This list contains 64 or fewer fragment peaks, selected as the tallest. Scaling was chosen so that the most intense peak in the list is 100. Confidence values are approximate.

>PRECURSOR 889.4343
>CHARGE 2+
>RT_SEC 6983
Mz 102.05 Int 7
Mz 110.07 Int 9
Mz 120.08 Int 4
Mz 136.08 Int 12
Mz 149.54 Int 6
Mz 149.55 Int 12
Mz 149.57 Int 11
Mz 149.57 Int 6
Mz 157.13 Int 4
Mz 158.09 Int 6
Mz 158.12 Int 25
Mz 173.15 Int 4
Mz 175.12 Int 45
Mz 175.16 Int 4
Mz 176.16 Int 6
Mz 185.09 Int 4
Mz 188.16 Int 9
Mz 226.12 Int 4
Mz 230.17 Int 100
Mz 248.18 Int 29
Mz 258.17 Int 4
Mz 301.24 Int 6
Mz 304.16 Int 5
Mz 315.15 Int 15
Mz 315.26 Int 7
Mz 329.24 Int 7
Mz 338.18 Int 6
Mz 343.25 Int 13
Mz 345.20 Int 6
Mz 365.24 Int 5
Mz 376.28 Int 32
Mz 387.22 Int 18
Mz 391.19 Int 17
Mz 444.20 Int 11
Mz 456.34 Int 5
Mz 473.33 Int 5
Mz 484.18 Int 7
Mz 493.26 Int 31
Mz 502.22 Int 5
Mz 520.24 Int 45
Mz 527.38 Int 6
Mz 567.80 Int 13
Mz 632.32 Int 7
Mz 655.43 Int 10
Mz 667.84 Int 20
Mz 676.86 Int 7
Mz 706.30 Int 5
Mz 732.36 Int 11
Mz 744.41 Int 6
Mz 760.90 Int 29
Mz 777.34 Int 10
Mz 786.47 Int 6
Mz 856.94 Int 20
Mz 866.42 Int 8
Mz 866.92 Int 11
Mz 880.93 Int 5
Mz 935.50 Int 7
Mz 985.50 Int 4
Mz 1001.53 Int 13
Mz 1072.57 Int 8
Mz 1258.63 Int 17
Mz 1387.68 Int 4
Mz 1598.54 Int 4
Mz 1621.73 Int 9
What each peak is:
175.12	y1 +R
304.16	y2 +E
391.19	y3 +S
520.24	y4 +E
706.30	y6 +AD
777.34	y7 +A
343.25	b1 +[+229.1629]-L
1001.53	b6
1072.57	b7 +A
1258.63	b9 +AD
1387.68	b10 +E
158.09	y1-17
502.22	y4-18
315.26	a1
880.93	p-17^2
102.05	imm. E
230.17	whole tag
First choice: [+229.1629]-LEEAEK[+72.0211]AADESER
Probability: 65%
Could also be: none close
Precursor neutral mass: 1776.854 Da

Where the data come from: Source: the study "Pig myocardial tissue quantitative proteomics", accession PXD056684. The origin of the sample is Sus scrofa domesticus. Sample details: strain: Large White; material: myocardial tissue. The proteins underwent trypsin digestion. Setup: Orbitrap Fusion, HCD.